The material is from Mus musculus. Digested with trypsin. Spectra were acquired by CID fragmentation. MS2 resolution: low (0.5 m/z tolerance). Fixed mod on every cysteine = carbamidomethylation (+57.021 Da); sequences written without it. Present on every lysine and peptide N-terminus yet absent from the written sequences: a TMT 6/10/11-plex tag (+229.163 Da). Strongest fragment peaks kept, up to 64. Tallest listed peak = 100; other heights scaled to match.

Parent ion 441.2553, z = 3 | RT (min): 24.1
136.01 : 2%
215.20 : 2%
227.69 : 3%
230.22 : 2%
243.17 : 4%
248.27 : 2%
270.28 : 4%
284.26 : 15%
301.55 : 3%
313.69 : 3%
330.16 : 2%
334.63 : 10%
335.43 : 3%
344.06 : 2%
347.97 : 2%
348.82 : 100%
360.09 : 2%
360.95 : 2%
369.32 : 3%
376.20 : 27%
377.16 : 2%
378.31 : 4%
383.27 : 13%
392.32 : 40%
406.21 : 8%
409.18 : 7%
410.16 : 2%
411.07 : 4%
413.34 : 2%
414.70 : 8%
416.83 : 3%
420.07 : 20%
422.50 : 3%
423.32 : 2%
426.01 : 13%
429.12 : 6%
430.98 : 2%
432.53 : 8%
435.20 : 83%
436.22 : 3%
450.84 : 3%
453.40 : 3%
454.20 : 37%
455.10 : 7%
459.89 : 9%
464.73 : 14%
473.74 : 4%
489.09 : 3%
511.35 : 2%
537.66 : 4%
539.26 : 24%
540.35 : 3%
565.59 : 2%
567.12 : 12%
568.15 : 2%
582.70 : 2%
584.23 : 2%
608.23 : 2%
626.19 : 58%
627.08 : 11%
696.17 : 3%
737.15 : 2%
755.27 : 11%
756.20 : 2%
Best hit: SHLESYK, probability 0.98
Molecular formula: C54[13C]8H98N12[15N]2O17
Precursor mass error: -0.2 ppm
Cleavages seen: 5 of 6
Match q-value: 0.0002
Source protein: Cytochrome c oxidase subunit 8A, mitochondrial (Cox8a, Q64445)
Protein's organism: Mus musculus
Precursor neutral mass: 1320.744 Da
Specificity: one end was not made by the enzyme
Order taken from the database: S1-H2
Marked peaks:
| m/z | ion |
|---|---|
| 136.01 | imm Y |
| 284.26 | b3^2 |
| 348.82 | b4^2 |
| 376.20 | y1 |
| 377.16 | y1 M+1 |
| 378.31 | y4^2 |
| 383.27 | b5-18^2 |
| 392.32 | b5^2 |
| 454.20 | b2 |
| 455.10 | b2 M+1 |
| 464.73 | b6-18^2 |
| 473.74 | b6^2 |
| 539.26 | y2 |
| 540.35 | y2 M+1 |
| 567.12 | b3 |
| 568.15 | b3 M+1 |
| 608.23 | y3-18 |
| 626.19 | y3 |
| 627.08 | y3 M+1 |
| 755.27 | y4 |
| 756.20 | y4 M+1 |